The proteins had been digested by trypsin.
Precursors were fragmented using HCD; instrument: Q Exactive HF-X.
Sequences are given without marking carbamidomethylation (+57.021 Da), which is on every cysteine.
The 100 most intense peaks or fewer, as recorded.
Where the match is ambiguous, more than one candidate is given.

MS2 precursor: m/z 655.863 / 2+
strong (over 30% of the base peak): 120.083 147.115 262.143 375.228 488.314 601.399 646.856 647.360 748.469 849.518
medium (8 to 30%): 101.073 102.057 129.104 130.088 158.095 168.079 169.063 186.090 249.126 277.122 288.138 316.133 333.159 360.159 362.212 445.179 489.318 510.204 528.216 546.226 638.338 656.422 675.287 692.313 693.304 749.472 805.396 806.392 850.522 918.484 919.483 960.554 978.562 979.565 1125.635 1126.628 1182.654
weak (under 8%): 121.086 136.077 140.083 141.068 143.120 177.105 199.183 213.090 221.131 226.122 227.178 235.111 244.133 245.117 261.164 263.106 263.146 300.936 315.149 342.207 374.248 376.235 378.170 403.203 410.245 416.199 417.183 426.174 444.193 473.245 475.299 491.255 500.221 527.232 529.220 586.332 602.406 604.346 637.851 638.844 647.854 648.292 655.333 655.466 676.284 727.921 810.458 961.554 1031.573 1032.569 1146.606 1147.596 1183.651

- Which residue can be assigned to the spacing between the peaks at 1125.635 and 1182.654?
  The difference is 57.019, which corresponds to glycine (G), residue mass 57.021.

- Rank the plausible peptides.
  QGFETFILLDK [almost certain]

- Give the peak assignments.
  101.073 [a1], 102.057 [Imm-E], 120.083 [Imm-F], 121.086 [Imm-F 13C], 129.104 [y1-H2O], 130.088 [y1-NH3], 147.115 [y1], 158.095 [a2], 168.079 [b2-H2O], 169.063 [b2-NH3], 186.090 [b2], 199.183 [internal IL-CO], 221.131 [internal TF-CO], 227.178 [internal IL], 244.133 [y2-H2O], 245.117 [y2-NH3], 249.126 [internal TF], 261.164 [internal FI], 262.143 [y2], 263.146 [y2 13C], 277.122 [internal FE], 315.149 [b3-H2O], 316.133 [b3-NH3], 333.159 [b3], 342.207 [internal LLD], 360.159 [internal FET-H2O], 362.212 [internal TFI], 374.248 [internal FIL], 375.228 [y3], 376.235 [y3 13C], 378.170 [internal FET], 444.193 [b4-H2O], 445.179 [b4-NH3], 475.299 [internal TFIL], 488.314 [y4], 489.318 [y4 13C], 491.255 [internal ETFI], 546.226 [b5-NH3], 601.399 [y5], 602.406 [y5 13C], 646.856 [parent-H2O(2+)], 647.360 [parent-H2O(2+) 13C], 692.313 [b6-H2O], 748.469 [y6], 749.472 [y6 13C], 805.396 [b7-H2O], 806.392 [b7-H2O 13C], 849.518 [y7], 850.522 [y7 13C], 918.484 [b8-H2O], 919.483 [b8-H2O 13C], 960.554 [y8-H2O], 961.554 [y8-H2O 13C], 978.562 [y8], 979.565 [y8 13C], 1031.573 [b9-H2O], 1032.569 [b9-H2O 13C], 1125.635 [y9], 1146.606 [b10-H2O], 1182.654 [y10], 1183.651 [y10 13C]

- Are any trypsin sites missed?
  The peptide contains none.

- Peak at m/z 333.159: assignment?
  m/z 333.159, ion b3, the first 3 residues (QGF), charge 1+.